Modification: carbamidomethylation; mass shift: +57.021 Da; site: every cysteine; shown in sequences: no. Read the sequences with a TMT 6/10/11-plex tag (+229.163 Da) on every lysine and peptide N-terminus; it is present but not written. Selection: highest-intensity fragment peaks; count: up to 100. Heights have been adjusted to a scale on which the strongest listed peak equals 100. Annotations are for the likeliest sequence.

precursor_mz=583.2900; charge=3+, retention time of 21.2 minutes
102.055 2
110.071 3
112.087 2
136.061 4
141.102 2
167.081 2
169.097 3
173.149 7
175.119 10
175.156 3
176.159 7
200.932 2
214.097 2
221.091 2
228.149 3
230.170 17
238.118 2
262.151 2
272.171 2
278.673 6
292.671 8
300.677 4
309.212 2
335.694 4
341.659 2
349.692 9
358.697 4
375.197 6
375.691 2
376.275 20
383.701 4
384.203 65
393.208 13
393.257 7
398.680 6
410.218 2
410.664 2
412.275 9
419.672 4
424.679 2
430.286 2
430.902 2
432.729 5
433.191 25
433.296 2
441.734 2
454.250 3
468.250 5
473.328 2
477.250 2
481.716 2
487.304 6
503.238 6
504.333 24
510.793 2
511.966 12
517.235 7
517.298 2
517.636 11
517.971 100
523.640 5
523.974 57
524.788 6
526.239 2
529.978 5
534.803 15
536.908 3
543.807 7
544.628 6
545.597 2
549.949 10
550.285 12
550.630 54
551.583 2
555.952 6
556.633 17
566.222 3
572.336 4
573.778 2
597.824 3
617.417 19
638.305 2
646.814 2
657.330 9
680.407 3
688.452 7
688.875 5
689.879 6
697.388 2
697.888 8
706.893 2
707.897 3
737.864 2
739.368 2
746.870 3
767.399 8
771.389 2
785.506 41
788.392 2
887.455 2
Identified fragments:
ion	m/z
imm(E)	102.055
imm(R-17)	112.087
b2-98^2+	228.149
whole tag	230.170
b3-98^2+	292.671
y3^2+	309.212
b3^2+	341.659
b4-98^2+	349.692
y1	376.275
y5^2+	393.257
b4^2+	398.680
b5-98^2+	433.191
b6-98^2+	481.716
y2-17	487.304
y2	504.333
b7-98^2+	517.235
precursor-98^3+	550.630
b7^2+	566.222
b8-98^2+	573.778
y3	617.417
y4	688.452
y5	785.506
Shortlist:
  S[Phospho]RENS[Phospho]PALQK - 0.99
Elemental formula: C62[13C]8H122N18[15N]2O27P2
Precursor mass error: +0.5 ppm
Explained intensity: 32%
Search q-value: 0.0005
Species: Danio rerio
Residues whose order the peaks leave open: S1-E3

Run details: Sample: Danio rerio. Proteins were subjected to digestion with trypsin. Mass spectrometer: Q Exactive Plus. Fragmentation method: HCD.